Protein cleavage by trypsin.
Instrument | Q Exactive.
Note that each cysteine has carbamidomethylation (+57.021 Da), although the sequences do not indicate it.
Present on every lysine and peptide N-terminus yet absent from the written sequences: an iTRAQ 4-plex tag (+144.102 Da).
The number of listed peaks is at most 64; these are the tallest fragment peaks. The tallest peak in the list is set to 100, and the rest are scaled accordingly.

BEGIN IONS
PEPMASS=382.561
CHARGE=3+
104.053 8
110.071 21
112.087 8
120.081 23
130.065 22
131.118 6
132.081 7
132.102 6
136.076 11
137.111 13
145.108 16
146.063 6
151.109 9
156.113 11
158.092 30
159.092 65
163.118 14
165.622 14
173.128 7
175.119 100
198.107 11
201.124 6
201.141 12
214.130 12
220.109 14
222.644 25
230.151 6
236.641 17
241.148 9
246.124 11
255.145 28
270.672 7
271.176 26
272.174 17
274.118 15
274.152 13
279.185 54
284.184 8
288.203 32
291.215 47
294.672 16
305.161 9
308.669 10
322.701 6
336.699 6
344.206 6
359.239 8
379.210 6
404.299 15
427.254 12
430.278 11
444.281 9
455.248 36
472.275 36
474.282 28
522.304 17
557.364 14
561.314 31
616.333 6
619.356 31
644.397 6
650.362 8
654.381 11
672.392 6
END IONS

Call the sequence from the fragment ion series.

A neutral mass of 1144.661 Da follows from the precursor at m/z 382.561 with charge 3+.

Starting from water plus a proton (19.018), the y series reads from the C-terminus:
y1 175.119: +156.101 = R
y2 288.203: +113.084 = L/I
y3 474.282: +186.079 = W
y4 561.314: +87.032 = S
Final y -> MH+: 584.35 = residues left unassigned

Stepping through the b ions from the N-terminus, beginning from a proton (1.007):
b? 472.275: +471.268 = residues left unassigned
b? 672.392: +200.117 = a gap consistent with L/I + S, or T + V
Spacing between the final b ion and MH+ minus water: 455.27 = residues left unassigned

b 472.275 plus y 561.314 differs from the neutral mass plus two protons by 113.09 = L/I

That gives [471.268 Da]LSWLR; these steps do not settle the rest. Any L could be I.

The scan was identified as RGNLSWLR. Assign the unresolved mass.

- [+144.1021]-RGN: calculated 471.268, observed 471.268
Calculated mass 1144.659 Da; observed 1144.661 Da.

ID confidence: secure
Peak identities: imm R-17 112.087, whole tag 145.108, b1(2+) 151.109, y1-17 158.092, imm W 159.092, y1 175.119, b3(2+) 236.641, y2-17 271.176, y2 288.203, b5(2+) 336.699, a3 444.281, b3-17 455.248, b3 472.275, y3 474.282, y4 561.314, a5 644.397, b5-18 654.381, b5 672.392